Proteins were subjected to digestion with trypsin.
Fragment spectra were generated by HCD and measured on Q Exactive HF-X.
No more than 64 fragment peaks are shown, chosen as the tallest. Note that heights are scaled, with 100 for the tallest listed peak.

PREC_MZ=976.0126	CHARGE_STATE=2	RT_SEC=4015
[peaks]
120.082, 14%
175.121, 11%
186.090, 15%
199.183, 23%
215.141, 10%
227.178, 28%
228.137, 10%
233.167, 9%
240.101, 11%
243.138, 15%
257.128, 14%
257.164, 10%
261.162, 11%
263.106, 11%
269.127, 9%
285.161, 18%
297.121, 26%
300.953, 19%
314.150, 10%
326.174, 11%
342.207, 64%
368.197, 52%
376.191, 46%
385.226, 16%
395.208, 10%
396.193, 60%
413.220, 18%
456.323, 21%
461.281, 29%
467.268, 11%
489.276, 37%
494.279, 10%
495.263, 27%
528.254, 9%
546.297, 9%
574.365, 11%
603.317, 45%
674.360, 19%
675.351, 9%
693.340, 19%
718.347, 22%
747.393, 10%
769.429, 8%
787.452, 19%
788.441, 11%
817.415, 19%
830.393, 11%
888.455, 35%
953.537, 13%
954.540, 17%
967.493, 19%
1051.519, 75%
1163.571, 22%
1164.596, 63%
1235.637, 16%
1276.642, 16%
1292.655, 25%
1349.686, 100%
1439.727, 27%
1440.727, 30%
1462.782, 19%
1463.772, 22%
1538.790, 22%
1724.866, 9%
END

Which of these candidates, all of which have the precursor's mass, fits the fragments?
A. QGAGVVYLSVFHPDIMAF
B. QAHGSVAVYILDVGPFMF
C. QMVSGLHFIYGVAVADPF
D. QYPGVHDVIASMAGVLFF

QGAGVVYLSVFHPDIMAF, candidate A. The b and y ions that match come to 12 for A, 1 for B, 0 for C and 0 for D.

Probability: 90%
Assigned peaks: 120.08: immonium F; 186.09: b2+; 228.14: internal AGV; 240.10: b3-NH3+; 257.13: b3+; 285.16: internal GAGV; 297.12: b4-NH3+; 314.15: b4+; 326.17: internal PDI; 385.23: a5+; 395.21: b5-H2O+; 396.19: b5-NH3+; 413.22: b5+; 494.28: b6-H2O+; 495.26: b6-NH3+; 528.25: internal PDIMA; 675.35: b7+; 693.34: y6+; 788.44: b8+; 830.39: y7+; 967.49: precursor-NH3++; 1163.57: y10+; 1276.64: y11+; 1439.73: y12+; 1440.73: y12+ 13C; 1538.79: y13+